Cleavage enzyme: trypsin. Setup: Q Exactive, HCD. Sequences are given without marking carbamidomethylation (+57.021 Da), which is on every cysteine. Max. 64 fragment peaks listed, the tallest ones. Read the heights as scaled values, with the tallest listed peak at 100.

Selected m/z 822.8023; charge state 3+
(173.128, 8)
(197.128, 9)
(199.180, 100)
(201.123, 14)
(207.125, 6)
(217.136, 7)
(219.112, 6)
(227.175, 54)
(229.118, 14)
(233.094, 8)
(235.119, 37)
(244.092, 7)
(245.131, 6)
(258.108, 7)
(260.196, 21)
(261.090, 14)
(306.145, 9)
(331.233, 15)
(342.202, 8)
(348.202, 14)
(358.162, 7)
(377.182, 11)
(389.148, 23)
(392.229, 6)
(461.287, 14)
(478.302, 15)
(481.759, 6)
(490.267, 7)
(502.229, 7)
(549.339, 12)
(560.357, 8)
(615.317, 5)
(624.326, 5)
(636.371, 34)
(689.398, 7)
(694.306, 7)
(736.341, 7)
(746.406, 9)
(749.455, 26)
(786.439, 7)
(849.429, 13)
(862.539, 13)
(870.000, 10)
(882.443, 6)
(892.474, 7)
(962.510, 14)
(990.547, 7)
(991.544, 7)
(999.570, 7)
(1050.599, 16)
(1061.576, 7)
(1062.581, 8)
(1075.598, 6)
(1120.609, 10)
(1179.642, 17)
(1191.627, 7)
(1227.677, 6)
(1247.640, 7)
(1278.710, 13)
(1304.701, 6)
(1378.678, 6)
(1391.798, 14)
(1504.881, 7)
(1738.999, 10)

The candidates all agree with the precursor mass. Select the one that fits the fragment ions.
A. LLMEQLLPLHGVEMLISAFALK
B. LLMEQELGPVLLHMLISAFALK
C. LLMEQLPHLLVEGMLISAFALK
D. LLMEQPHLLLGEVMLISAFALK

Candidate C, LLMEQLPHLLVEGMLISAFALK. The b and y ions that match come to 13 for A, 10 for B, 20 for C and 17 for D.

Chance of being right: 99%
Marked peaks: 173.13 is internal IS-CO; 199.18 is a2; 201.12 is internal IS; 207.13 is internal PH-CO; 217.14 is internal LM-CO; 219.11 is internal AF; 227.18 is b2; 229.12 is internal VE; 233.09 is internal ME-CO; 235.12 is internal PH; 245.13 is internal LM; 258.11 is internal EQ; 260.20 is y2; 261.09 is internal ME; 306.15 is internal SAF; 331.23 is y3; 342.20 is internal LVE; 348.20 is internal LPH; 377.18 is internal SAFA; 389.15 is internal MEQ; 461.29 is internal LPHL; 478.30 is y4; 481.76 is b8²⁺; 549.34 is y5; 560.36 is internal PHLLV; 615.32 is b5; 636.37 is y6; 689.40 is internal PHLLVE; 749.46 is y7; 862.54 is y8; 870.00 is y16²⁺; 962.51 is b8; 1050.60 is y10; 1075.60 is b9; 1120.61 is y20²⁺; 1179.64 is y11; 1278.71 is y12; 1391.80 is y13; 1504.88 is y14; 1739.00 is y16